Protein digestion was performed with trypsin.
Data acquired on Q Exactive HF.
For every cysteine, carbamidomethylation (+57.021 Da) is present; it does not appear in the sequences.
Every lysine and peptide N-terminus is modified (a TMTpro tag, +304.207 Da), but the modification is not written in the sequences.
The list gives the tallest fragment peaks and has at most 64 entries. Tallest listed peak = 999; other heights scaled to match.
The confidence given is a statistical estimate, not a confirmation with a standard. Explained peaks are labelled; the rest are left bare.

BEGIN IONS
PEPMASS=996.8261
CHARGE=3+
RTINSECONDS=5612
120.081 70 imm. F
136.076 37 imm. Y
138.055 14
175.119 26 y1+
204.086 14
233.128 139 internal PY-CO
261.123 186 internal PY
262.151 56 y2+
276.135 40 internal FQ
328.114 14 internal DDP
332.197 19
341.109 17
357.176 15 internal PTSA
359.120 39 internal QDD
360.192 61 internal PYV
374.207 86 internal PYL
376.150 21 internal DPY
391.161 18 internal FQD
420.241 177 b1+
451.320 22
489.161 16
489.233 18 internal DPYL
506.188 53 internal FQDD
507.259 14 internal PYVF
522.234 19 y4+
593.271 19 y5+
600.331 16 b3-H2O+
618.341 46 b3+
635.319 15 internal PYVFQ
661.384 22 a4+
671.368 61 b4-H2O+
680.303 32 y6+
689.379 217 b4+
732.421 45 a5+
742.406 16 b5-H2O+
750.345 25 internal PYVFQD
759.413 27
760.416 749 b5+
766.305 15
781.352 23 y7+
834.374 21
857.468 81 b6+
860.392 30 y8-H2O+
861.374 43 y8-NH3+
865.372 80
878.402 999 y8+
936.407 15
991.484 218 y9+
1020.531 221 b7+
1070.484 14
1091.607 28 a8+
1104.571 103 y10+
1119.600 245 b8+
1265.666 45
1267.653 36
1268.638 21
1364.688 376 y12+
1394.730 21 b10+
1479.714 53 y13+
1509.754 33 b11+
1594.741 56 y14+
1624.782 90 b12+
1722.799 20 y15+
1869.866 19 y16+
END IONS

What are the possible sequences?
#1 DPTAAPYVFQDDPYLIPTSAMESR (almost certain)

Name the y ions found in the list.
y1, y2, y4, y5, y6, y7, y8, y9, y10, y12, y13, y14, y15 and y16.

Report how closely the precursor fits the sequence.
+0.6 ppm, based on a calculated m/z of 996.8255.

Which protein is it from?
Small ribosomal subunit protein mS39 (Ptcd3, A0A8I6ANU2), residues 106 to 129.

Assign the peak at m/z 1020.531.
The peak at m/z 1020.531 is b7+: the first 7 residues (DPTAAPY), charge 1+.